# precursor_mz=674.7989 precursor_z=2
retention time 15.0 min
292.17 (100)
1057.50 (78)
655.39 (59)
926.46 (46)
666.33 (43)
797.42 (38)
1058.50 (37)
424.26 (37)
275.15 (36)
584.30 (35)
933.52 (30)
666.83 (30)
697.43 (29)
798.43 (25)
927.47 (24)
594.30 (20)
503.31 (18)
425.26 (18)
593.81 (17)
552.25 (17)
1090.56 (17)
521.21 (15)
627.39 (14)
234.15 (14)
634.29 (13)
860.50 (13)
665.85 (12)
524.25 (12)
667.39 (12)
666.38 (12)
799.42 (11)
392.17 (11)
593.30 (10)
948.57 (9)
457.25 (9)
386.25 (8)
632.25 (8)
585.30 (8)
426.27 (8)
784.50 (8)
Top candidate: YQMEMEIYNK, 0.99
Theoretical neutral mass: 1347.5839 Da
Mass error: -0.5 ppm
Explained intensity: 50%
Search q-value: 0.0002
From protein: Non-histone protein 10 (NHP10, Q03435)
Protein positions: 150-159
Order taken from the database: E6-I7, Y8-K10
Fragment assignments: b2-NH3+ 275.15, b2+ 292.17, y3+ 424.26, a4+ 524.25, b4+ 552.25, y9++ 593.30, precursor-H2O++ 665.85, y5+ 666.38, y6+ 797.42, y6+ 13C 798.43, y7+ 926.46, y7+ 13C 927.47, y8+ 1057.50, y8+ 13C 1058.50

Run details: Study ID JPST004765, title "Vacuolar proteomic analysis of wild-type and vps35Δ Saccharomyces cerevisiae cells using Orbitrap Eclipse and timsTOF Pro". Species sampled: Saccharomyces cerevisiae. Sample details: strain: BY4741; material: isolated vacuoles; genotype: vps35 deletion; time: stationary phase. Protein digestion was performed with trypsin. MS2 resolution: low (0.5 m/z tolerance).